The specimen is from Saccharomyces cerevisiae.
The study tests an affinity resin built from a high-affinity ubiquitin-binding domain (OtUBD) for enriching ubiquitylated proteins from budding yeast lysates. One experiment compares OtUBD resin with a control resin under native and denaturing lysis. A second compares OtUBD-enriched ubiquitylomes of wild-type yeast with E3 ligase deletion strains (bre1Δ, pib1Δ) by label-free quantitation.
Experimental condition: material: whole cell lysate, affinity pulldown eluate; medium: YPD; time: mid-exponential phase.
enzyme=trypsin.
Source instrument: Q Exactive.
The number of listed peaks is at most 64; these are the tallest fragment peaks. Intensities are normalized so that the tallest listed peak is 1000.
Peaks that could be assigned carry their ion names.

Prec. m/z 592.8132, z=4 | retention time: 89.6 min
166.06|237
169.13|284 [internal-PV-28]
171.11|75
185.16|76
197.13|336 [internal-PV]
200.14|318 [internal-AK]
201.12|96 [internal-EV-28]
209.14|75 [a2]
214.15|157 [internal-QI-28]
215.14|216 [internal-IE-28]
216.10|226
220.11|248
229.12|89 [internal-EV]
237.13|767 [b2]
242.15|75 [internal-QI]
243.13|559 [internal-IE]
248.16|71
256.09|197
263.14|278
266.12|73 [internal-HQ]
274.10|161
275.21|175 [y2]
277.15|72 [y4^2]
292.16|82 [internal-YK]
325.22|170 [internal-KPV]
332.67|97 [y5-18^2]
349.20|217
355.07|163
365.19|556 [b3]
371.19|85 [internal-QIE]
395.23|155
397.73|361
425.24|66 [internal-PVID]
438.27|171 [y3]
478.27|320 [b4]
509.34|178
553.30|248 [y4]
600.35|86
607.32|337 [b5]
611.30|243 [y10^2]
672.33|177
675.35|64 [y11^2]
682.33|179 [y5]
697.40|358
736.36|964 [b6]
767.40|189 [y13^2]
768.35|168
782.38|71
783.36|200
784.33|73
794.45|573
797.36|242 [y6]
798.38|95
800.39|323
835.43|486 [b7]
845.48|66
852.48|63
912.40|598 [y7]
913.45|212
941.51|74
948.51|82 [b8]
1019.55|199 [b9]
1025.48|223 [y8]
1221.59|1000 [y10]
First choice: VHQIEEVLAKPVIDDEDYKK (0.99)
PTMs: none
Molecular formula: C106H170N26O35
Calculated monoisotopic mass: 2367.2322 Da
Matched intensity: 66%
Backbone bonds with an ion: 16 of 19
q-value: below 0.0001
Stretches of unproven order: V1-H2, P11-V12